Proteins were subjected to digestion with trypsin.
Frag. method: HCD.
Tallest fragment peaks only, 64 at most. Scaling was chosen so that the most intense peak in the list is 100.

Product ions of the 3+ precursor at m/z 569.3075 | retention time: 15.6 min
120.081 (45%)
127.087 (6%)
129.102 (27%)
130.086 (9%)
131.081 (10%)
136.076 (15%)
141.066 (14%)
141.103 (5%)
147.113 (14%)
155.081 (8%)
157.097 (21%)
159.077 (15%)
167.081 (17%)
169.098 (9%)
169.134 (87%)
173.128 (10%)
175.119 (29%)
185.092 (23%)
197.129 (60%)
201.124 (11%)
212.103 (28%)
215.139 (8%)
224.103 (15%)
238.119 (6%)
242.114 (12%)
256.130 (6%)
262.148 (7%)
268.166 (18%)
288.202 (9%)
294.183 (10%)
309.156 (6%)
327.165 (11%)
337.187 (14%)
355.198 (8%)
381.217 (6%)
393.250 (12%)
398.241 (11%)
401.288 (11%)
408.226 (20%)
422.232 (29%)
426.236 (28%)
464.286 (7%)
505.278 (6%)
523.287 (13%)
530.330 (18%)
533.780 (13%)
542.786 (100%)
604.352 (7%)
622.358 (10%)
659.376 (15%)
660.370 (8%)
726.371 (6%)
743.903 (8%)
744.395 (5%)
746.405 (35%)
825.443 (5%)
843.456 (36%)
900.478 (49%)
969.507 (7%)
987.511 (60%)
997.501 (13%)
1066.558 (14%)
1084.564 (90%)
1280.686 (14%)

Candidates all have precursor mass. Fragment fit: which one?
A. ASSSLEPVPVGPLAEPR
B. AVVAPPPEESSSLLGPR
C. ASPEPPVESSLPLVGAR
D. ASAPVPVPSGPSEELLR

The answer is D, ASAPVPVPSGPSEELLR. Count the b and y ions that match: 2 for A, 1 for B, 3 for C and 18 for D.

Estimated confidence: firm
Fragment annotation:
542.786 y10++
1084.564 y10+
169.134 int PV-CO
987.511 y9+
197.129 int PV
900.478 y8+
843.456 y7+
746.405 y6+
422.232 y7++
175.119 y1+
212.103 b3-H2O+
426.236 b5+
185.092 int PS
157.097 int PS-CO
408.226 b5-H2O+
268.166 int APV
530.330 y4+
167.081 int PS-H2O
159.077 b2+
659.376 y5+
224.103 int PSG-H2O
1066.558 y10-H2O+
141.066 b2-H2O+
1280.686 y12+
533.780 y10-H2O++
523.287 b6+
393.250 int PVPV
242.114 int PSG
401.288 y3+
398.241 a5+
327.165 b4+
131.081 a2+
294.183 int PVP
622.358 b7+
288.202 y2+
169.098 int AP
355.198 int SAPV
155.081 int GP
604.352 b7-H2O+
969.507 y9-H2O+
505.278 b6-H2O+
238.119 int SAP-H2O
256.130 int SAP
127.087 int GP-CO
309.156 b4-H2O+
381.217 int PVPS
825.443 y7-H2O+
141.103 int AP-CO